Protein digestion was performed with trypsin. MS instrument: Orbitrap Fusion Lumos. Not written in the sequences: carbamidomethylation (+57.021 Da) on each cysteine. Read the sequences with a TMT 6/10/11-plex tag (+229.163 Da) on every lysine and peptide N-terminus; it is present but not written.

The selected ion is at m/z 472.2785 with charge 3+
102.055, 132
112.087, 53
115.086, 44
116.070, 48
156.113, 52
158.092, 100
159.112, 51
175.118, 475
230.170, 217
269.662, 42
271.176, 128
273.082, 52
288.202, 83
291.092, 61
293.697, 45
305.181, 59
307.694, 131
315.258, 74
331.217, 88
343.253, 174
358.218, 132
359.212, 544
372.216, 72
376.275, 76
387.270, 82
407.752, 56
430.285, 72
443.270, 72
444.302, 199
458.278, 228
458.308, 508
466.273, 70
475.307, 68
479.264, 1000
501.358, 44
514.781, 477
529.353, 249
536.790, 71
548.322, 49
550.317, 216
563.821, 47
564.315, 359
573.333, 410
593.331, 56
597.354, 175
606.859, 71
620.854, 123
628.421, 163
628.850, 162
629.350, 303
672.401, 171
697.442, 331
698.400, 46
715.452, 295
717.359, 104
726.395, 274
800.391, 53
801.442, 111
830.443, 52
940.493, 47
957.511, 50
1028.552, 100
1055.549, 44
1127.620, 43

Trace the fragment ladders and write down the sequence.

For the precursor at m/z 472.2785 in charge state 3+, the neutral mass is 1413.814 Da.

y series (read from the C-terminus; start 19.018, water plus a proton):
y1 175.118: +156.100 = R
y2 288.202: +113.084 = L/I
y3 387.270: +99.068 = V
y4 458.308: +71.038 = A
y5 573.333: +115.025 = D
y6 672.401: +99.068 = V
y7 801.442: +129.041 = E
Last y ion to MH+: 613.38 = a gap, left open

b series, N-terminal end first, starting from the mass of a proton (1.007):
b1 343.253: +342.246 = L/I with the terminal +229.16
b2 458.278: +115.025 = D
b? 957.511: +499.233 = a gap, left open
b? 1028.552: +71.041 = A
b? 1127.620: +99.068 = V
Subtracting water and the last b ion from MH+: 269.19 = a gap that could be L/I + R

The complement of y 801.442 lies 156.11 from b 458.278: R

The spectrum is assigned to IDREVDAVLR, calculated mass 1413.814 Da. These steps cannot tell L from I.

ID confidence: 99%
Explained peaks:
ion	m/z
y1+	175.118
y2+	288.202
y3+	387.270
y4+	458.308
y5+	573.333
y6+	672.401
y7+	801.442
y9++	536.790
b1+	343.253
b2+	458.278
b3++	307.694
b4++	372.216
b6+	957.511
b6++	479.264
b7+	1028.552
b7++	514.781
b8+	1127.620
b8++	564.315
b9++	620.854
y1-NH3+	158.092
y2-NH3+	271.176
y9-NH3+	1055.549
b3-NH3+	597.354
b4-NH3+	726.395
b6-NH3+	940.493
a1+	315.258
a2+	430.285
parent-H2O+++	466.273
imm E	102.055
imm R-NH3	112.087
cleaved tag	230.170